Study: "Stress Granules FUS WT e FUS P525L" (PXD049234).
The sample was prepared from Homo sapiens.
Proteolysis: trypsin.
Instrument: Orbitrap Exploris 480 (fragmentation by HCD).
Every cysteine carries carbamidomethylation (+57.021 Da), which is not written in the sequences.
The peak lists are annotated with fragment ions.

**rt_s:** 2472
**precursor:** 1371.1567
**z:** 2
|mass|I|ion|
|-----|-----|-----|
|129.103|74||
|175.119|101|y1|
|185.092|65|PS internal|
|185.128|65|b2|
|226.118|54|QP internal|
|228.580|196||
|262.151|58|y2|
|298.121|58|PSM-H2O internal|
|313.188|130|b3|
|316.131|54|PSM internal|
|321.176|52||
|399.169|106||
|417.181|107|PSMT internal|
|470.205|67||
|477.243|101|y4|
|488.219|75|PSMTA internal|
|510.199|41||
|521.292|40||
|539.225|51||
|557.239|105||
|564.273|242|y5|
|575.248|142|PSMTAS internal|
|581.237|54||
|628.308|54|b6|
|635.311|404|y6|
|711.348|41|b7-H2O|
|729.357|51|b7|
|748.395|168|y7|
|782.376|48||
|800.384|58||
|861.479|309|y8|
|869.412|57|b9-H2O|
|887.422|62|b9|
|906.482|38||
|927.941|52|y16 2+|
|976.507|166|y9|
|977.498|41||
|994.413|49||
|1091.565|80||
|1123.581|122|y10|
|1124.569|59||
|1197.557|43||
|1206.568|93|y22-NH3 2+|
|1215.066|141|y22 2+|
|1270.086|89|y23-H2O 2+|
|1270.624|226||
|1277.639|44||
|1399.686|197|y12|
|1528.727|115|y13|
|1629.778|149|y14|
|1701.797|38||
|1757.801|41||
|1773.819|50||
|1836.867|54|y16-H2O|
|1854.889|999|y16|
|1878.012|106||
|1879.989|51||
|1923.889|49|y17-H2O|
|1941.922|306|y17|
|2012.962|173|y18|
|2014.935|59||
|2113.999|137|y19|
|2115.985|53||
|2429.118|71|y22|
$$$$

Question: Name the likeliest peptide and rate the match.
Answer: IAQPSMTASPQTEEFFDLIASSQSR
Match confidence: firm

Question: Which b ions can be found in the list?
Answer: b2, b3, b6, b7 and b9.